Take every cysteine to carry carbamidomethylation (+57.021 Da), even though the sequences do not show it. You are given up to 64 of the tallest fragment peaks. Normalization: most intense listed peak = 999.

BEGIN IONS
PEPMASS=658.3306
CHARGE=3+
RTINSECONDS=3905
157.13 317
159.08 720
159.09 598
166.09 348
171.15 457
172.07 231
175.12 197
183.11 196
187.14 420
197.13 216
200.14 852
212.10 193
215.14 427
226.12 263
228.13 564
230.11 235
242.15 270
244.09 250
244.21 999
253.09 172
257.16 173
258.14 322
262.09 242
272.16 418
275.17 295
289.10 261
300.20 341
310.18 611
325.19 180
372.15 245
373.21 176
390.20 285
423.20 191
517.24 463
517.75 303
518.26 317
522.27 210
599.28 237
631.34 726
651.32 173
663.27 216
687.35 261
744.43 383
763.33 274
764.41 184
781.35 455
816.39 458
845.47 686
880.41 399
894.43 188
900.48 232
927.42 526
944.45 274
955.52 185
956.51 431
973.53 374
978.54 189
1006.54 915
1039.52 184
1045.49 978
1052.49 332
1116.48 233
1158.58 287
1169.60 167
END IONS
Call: NLNEQCQIQTLLQDQK
Certainty: 99%
Elemental formula: C81H137N25O30S; Calculated monoisotopic mass: 1971.9684 Da; Precursor error: +0.8 ppm; From protein: Uncharacterized protein (EHI_035980, C4M7F7)
Fragment matches:
mz,ion
200.14,a2
228.13,b2
257.16,y2-H2O
258.14,y2-NH3
275.17,y2
372.15,internal NEQ
390.20,y3
518.26,y4
599.28,b5
631.34,y5
744.43,y6
845.47,y7
955.52,y8-H2O
956.51,y8-NH3
973.53,y8

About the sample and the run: Sample origin: Entamoeba histolytica HM-1:IMSS. DSP crosslinking, anti-HA agarose immunoprecipitation, HA-peptide elution; SP3 cleanup, reduction/alkylation, on-bead trypsin digestion; nanoLC C18 reverse-phase, Orbitrap Fusion Lumos DDA with HCD; Mascot/Scaffold search. Conditions of this sample: strain: HM-1:IMSS; material: trophozoites; genotype: HA-EhRacM overexpression; treatment: DSP crosslinking; medium: BIS medium; extract: anti-HA co-immunoprecipitation eluate. The peptides result from digestion with trypsin. Tandem mass spectra were obtained on Orbitrap Fusion Lumos.